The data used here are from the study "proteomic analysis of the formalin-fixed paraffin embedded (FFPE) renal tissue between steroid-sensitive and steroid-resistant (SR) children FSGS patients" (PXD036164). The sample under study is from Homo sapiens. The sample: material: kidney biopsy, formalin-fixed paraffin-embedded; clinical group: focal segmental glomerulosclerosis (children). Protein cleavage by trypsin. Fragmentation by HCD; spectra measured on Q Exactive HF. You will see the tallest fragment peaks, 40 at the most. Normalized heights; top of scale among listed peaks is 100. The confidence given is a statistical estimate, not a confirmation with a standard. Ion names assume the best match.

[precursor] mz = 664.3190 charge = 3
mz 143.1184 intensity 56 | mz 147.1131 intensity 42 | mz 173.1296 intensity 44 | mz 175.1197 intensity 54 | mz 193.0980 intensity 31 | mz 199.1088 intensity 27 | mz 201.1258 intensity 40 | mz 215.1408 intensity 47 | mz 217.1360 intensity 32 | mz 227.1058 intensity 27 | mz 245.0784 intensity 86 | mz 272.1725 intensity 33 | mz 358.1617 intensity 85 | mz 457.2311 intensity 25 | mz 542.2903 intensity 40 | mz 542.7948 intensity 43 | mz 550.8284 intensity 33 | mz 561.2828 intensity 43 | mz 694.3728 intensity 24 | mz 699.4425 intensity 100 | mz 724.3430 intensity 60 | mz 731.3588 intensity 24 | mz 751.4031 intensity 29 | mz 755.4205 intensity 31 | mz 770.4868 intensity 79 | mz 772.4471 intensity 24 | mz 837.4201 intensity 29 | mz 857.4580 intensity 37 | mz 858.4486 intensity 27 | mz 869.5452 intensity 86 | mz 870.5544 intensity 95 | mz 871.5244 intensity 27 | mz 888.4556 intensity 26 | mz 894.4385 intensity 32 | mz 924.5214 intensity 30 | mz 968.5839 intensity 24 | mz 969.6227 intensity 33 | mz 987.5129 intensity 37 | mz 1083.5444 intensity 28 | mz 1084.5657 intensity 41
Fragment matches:
y_1 +R: 175.1197
y_2 +P: 272.1725
y_5 +SAM: 561.2828
y_6 +Y: 724.3430
y_7 +L: 837.4201
y_8 +G: 894.4385
y_4-NH3: 457.2311
Sequences that fit:
  (fo)-YKTPDFESTGLYSAMPR [30%]
  YK(fo)TPDFESTGLYSAMPR [10%]
  none of these [60%]
Precursor neutral mass: 1989.935 Da